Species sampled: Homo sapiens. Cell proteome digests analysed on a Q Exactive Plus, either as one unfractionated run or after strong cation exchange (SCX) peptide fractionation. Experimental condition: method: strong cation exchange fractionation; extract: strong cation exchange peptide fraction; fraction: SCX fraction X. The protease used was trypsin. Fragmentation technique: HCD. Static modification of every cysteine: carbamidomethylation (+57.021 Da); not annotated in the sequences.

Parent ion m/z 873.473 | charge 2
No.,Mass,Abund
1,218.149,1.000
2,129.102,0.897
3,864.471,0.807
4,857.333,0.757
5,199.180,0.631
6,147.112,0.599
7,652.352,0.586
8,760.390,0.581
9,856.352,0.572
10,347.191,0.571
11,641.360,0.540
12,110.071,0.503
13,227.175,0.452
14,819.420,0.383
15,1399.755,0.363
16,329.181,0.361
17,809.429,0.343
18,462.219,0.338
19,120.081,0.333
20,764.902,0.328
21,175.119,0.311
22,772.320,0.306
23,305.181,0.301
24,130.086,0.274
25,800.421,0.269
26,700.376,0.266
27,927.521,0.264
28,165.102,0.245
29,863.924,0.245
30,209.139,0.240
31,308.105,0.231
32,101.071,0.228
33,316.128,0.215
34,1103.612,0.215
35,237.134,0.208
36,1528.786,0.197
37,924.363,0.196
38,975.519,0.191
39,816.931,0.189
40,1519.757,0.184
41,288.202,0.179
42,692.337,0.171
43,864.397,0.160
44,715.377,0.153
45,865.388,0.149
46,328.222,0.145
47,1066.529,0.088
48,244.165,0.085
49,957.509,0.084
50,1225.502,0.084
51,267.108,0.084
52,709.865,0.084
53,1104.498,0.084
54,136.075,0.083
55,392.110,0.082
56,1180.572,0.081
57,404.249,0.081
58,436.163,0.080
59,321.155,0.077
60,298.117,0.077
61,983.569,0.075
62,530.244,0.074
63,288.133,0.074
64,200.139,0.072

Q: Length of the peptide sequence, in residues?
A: Length: 15 residues.

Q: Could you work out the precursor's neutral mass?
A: By the relation M = (m/z − 1.00728) × 2, M is 1744.931 Da.

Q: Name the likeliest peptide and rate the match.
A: LLTDAEKRPFIDEAK [99%]

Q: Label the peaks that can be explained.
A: 218.149: y2; 129.102: y1-H2O; 864.471: precursor-H2O^2+; 199.180: a2; 147.112: y1; 652.352: y11^2+; 760.390: y13^2+; 347.191: y3; 227.175: b2; 819.420: y7; 1399.755: b12; 329.181: y3-H2O; 462.219: y4; 120.081: immonium F; 764.902: b13^2+; 130.086: y1-NH3; 800.421: b14^2+; 700.376: b12^2+; 927.521: b8; 1103.612: y9; 1528.786: b13; 975.519: y8; 816.931: y14^2+; 1519.757: y13; 328.222: b3; 957.509: y8-H2O; 709.865: y12^2+; 200.139: y2-H2O

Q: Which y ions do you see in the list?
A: y1, y2, y3, y4, y7, y8, y9, y11, y12, y13 and y14.